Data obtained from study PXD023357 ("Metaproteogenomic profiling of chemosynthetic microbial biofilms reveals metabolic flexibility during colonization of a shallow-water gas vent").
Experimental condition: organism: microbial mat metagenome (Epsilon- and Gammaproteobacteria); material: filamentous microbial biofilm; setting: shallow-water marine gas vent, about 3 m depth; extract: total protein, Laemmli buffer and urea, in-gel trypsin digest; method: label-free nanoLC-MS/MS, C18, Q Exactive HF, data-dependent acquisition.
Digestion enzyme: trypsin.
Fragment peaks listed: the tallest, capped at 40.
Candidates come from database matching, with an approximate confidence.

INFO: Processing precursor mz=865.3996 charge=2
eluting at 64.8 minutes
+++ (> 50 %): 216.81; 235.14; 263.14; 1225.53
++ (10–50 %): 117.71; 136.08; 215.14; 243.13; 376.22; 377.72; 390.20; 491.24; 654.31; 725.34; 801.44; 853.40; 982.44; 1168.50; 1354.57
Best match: YVIEGGEEGAAYTGEGK
Posterior probability: 99%
Modifications: none; Formula: C75H112N18O29; Calculated monoisotopic mass: 1728.7843 Da; Backbone bonds with an ion: 10 of 16; Precursor neutral mass: 1728.785 Da; Stretches of unproven order: Y1-V2, G6-E7, G9-A10, G14-K17
Identified fragments: 263.14 (b(2)) | 235.14 (a(2)) | 1225.53 (y(13)) | 1354.57 (y(14)) | 853.40 (y(9)) | 136.08 (imm. Y) | 491.24 (y(5)) | 390.20 (y(4)) | 725.34 (y(7)) | 982.44 (y(10)) | 654.31 (y(6)) | 376.22 (b(3)) | 243.13 (int(IE)) | 215.14 (int(IE-CO)) | 1168.50 (y(12))